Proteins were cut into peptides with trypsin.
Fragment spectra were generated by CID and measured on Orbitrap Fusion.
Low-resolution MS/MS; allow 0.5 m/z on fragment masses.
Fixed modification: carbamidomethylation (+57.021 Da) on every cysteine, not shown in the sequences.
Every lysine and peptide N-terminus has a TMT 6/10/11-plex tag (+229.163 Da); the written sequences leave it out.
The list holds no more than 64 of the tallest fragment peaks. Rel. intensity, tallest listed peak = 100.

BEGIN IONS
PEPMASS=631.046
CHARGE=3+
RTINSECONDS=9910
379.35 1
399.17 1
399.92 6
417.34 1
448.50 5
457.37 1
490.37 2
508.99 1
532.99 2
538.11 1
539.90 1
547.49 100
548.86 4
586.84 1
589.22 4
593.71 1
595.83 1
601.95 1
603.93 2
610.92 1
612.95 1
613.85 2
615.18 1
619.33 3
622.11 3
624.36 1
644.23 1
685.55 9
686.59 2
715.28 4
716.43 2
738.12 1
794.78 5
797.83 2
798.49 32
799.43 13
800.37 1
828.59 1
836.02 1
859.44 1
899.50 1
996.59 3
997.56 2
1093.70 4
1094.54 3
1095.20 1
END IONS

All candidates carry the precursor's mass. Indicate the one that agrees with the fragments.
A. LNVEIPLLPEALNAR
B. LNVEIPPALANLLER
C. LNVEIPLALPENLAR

LNVEIPPALANLLER (B). Matched fragment ions of the b and y series: 7 for A, 12 for B and 8 for C.

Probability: 0.99
Peaks accounted for: 547.49: y10^2+, 798.49: b5, 799.43: b5 isotope, 685.55: b4, 794.78: b13^2+, 715.28: y6, 589.22: b9^2+, 1093.70: y10, 996.59: y9, 1094.54: y10 isotope, 997.56: y9 isotope, 686.59: b4 isotope, 603.93: y11^2+, 716.43: y6 isotope